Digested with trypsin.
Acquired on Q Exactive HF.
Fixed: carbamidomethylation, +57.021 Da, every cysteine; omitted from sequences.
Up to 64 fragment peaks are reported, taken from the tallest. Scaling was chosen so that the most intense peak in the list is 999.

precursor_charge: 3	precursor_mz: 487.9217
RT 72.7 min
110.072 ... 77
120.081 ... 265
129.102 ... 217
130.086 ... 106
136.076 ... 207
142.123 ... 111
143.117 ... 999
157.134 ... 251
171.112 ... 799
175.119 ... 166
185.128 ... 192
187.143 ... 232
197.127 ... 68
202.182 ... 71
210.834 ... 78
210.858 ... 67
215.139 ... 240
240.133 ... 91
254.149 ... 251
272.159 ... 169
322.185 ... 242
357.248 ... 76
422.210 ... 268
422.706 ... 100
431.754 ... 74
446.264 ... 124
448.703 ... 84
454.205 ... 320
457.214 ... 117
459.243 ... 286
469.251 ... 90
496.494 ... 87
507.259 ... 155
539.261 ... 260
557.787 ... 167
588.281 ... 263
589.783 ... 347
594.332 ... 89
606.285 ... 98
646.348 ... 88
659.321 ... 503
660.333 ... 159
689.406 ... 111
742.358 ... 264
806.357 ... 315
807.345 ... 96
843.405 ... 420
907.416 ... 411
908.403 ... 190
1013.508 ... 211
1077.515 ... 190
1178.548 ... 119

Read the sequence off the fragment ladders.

The neutral mass is 1460.743 Da for the 3+ precursor at m/z 487.9217.

Take water plus a proton (19.018) as the start and read the y series from the C-terminus:
y1 175.119: +156.101 = R
y2 322.185: +147.066 = F
y3 459.243: +137.058 = H
y4 588.281: +129.038 = E
y5 659.321: +71.040 = A
y6 806.357: +147.036 = M(+15.99)
y7 907.416: +101.059 = T
y9 1077.515: +170.099 = a gap that could be A + V, or G + L/I
y10 1178.548: +101.033 = T
From the end of the y ladder to the whole peptide (MH+): 283.20 = an open gap

The steps fix <gap 283.20>T<gap 170.099>TM[Oxidation]AEHFR, where a mass stands for residues that they leave open.

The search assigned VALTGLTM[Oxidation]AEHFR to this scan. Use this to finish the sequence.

283.20 = VAL (calculated 283.190)
170.099 = GL (calculated 170.106)
The peptide's calculated mass is 1460.745 Da.

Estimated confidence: 99%
Assigned peaks:
- 110.07: imm. H
- 120.08: imm. F
- 143.12: a2
- 157.13: AL-CO internal
- 171.11: b2
- 175.12: y1
- 185.13: AL internal
- 187.14: LT-CO internal
- 197.13: LT-H2O internal
- 215.14: LT internal
- 254.15: LTG-H2O internal
- 272.16: LTG internal
- 322.19: y2
- 422.21: y7-CH4SO 2+
- 454.21: y7 2+
- 459.24: y3
- 507.26: y9-CH4SO 2+
- 539.26: y9 2+
- 557.79: y10-CH4SO 2+
- 588.28: y4
- 589.78: y10 2+
- 659.32: y5
- 742.36: y6-CH4SO
- 806.36: y6
- 843.41: y7-CH4SO
- 907.42: y7
- 1013.51: y9-CH4SO
- 1077.52: y9
- 1178.55: y10